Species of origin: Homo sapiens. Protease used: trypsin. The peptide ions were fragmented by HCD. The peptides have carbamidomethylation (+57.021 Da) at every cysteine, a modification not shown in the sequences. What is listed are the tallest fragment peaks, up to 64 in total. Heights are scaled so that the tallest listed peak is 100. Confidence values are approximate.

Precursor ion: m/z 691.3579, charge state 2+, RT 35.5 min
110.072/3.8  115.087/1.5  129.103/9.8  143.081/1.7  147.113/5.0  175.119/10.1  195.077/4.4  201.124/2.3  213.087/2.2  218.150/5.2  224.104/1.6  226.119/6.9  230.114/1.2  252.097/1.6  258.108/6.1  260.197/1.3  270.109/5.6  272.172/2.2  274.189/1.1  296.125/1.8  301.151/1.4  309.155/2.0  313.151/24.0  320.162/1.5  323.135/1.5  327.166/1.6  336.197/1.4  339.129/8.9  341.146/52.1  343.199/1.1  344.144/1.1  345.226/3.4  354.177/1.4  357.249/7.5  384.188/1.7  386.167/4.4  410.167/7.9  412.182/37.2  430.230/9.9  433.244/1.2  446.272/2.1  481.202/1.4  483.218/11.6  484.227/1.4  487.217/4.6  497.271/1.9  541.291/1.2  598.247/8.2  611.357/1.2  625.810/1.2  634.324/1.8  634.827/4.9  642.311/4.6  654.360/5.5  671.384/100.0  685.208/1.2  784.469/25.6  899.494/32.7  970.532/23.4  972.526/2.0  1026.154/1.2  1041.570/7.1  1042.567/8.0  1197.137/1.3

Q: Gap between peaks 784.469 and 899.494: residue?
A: The spacing of 115.025 matches aspartate (D), whose residue mass is 115.027.

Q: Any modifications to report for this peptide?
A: Yes, it carries cyclisation to pyroglutamate on the N-terminus.

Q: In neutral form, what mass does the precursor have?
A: 1380.701 Da = 2 × (m/z − 1.00728).

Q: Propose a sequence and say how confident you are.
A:
1) [-17.0265]-QTGAAADIPQTAVR, confident

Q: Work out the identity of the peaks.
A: 175.12 is y1; 274.19 is y2; 345.23 is y3; 446.27 is y4; 671.38 is y6; 784.47 is y7; 899.49 is y8; 970.53 is y9; 1041.57 is y10; 213.09 is b2; 270.11 is b3; 341.15 is b4; 412.18 is b5; 483.22 is b6; 598.25 is b7; 654.36 is y6-17; 195.08 is b2-18; 252.10 is b3-18; 323.14 is b4-18; 313.15 is a4; 384.19 is a5; 115.09 is internal AA-28; 143.08 is internal AA; 226.12 is internal PQ; 230.11 is internal QT; 258.11 is internal AAD; 301.15 is internal QTA; 309.16 is internal PQT-18; 327.17 is internal PQT; 497.27 is internal PQTAV; 1042.57 is y10 isotope

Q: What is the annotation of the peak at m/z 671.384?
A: Ion y6 is the peak at m/z 671.384: the last 6 residues (PQTAVR), charge 1+.